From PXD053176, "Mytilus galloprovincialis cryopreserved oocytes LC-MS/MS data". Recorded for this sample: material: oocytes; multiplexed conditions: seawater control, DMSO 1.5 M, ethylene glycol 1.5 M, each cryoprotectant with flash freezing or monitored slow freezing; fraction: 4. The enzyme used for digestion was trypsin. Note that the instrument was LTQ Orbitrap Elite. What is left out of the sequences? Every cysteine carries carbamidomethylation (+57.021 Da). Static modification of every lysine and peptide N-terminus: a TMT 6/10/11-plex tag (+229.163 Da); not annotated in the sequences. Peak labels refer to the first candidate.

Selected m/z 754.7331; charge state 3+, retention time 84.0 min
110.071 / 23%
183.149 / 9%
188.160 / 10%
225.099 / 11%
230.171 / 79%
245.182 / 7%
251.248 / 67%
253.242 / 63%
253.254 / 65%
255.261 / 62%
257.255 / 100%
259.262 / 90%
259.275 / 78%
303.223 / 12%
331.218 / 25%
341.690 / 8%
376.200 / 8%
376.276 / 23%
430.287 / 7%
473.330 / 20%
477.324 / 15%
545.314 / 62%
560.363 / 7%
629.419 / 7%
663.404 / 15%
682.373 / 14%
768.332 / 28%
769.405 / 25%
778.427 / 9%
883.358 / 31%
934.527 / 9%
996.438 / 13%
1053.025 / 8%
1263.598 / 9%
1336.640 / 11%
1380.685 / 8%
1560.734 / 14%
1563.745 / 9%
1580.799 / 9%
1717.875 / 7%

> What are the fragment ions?
376.276 -> y1 +K | 477.324 -> y2 +T | 663.404 -> y3 +W | 778.427 -> y4 +D | 934.527 -> y5 +R | 1380.685 -> y9 | 1580.799 -> y11 +SI | 1717.875 -> y12 +H | 331.218 -> b1 +T | 430.287 -> b2 +V | 545.314 -> b3 +D | 682.373 -> b4 +H | 341.690 -> b4++ | 769.405 -> b5 +S | 376.200 -> b5-H2O++ | 303.223 -> a1 | 110.071 -> H immonium | 230.171 -> whole tag

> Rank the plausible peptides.
TVDHSITTEDRDWTK, probability 99%

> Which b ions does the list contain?
b1, b2, b3, b4 and b5.